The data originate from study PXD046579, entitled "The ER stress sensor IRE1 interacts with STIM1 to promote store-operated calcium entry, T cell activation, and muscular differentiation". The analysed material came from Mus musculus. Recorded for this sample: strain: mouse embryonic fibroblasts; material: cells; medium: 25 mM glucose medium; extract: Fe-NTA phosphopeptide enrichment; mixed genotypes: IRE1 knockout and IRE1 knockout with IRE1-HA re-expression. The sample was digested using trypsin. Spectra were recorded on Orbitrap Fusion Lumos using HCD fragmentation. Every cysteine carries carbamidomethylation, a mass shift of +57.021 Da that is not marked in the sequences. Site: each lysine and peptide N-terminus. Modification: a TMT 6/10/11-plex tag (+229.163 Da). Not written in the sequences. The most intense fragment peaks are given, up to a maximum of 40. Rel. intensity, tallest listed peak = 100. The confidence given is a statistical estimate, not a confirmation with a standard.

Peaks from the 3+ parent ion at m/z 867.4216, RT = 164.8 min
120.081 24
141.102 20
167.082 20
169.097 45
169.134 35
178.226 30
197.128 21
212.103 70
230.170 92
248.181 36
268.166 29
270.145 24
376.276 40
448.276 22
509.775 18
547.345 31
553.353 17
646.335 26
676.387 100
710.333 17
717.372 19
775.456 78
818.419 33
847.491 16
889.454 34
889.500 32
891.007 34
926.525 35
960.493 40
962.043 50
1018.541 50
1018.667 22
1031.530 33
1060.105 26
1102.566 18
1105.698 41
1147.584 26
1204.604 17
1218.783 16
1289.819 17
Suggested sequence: AFVEVNEEGTEAAAATAGMM(+15.99)TVR (45%) / AFVEVNEEGTEAAAATAGM(+15.99)MTVR (40%)
Too few site-determining ions to place the modification firmly.
Neutral mass: 2599.243 Da
What each peak is for the first candidate:
| m/z | ion |
|---|---|
| 120.081 | immonium F |
| 230.170 | whole tag |
| 448.276 | b2 |
| 547.345 | b3 |
| 646.335 | y6-64 |
| 676.387 | b4 |
| 710.333 | y6 |
| 717.372 | y7-64 |
| 775.456 | b5 |
| 818.419 | y8-64 |
| 889.454 | y9-64 |
| 889.500 | b6 |
| 960.493 | y10-64 |
| 1018.541 | b7 |
| 1031.530 | y11-64 |
| 1102.566 | y12-64 |
| 1147.584 | b8 |
| 1204.604 | b9 |